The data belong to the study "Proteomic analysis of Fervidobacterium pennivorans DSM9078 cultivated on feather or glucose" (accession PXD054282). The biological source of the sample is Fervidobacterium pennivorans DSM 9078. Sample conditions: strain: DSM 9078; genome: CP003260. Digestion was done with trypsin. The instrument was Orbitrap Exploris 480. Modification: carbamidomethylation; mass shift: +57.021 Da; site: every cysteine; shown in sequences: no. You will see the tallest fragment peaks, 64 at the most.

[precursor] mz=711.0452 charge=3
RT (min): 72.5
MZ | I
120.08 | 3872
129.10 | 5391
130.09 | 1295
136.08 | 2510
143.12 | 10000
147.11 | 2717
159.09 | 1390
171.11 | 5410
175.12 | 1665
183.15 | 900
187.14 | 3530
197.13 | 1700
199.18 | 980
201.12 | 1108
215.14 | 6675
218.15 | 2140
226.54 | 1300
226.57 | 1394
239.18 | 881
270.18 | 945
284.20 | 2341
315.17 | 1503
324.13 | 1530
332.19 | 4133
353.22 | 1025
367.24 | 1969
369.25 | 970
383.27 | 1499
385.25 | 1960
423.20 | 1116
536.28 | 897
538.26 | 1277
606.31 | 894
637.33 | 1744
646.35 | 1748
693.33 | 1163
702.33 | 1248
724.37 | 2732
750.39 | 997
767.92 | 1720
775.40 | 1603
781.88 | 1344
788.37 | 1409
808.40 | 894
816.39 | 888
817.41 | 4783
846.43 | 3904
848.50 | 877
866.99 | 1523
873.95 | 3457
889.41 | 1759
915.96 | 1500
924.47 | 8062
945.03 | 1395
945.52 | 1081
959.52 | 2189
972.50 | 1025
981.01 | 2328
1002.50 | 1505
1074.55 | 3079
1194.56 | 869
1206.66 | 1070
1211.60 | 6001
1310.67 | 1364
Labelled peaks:
m/z 147.11: y1
m/z 218.15: y2
m/z 332.19: y3
m/z 646.35: y6
m/z 775.40: y7
m/z 846.43: y8
m/z 959.52: y9
m/z 1074.55: y10
m/z 1211.60: y11
m/z 606.31: y11++
m/z 1310.67: y12
m/z 724.37: y13++
m/z 781.88: y14++
m/z 817.41: y15++
m/z 873.95: y16++
m/z 924.47: y17++
m/z 981.01: y18++
m/z 171.11: b2
m/z 284.20: b3
m/z 385.25: b4
m/z 129.10: y1-H2O
m/z 130.09: y1-NH3
m/z 201.12: y2-NH3
m/z 315.17: y3-NH3
m/z 808.40: y15-H2O++
m/z 915.96: y17-NH3++
m/z 972.50: y18-NH3++
m/z 367.24: b4-H2O
m/z 143.12: a2
m/z 187.14: internal IT-CO
m/z 197.13: internal IT-H2O
m/z 215.14: internal IT
m/z 324.13: internal ADH
m/z 423.20: internal ADHV
ID: GLITLADHVHDIAENSINAK
Confidence in the match: confident, 99%
Mods: none
Chemical formula: C92H151N27O31
Theoretical neutral mass: 2130.1069 Da
Precursor error: +3.2 ppm
Share of listed intensity explained: 71%
Bonds covered: 16 of 19
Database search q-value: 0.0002
Species: Fervidobacterium pennivorans
Neutral mass: 2130.114 Da
Order not shown by the fragments: G1-L2, N15-I17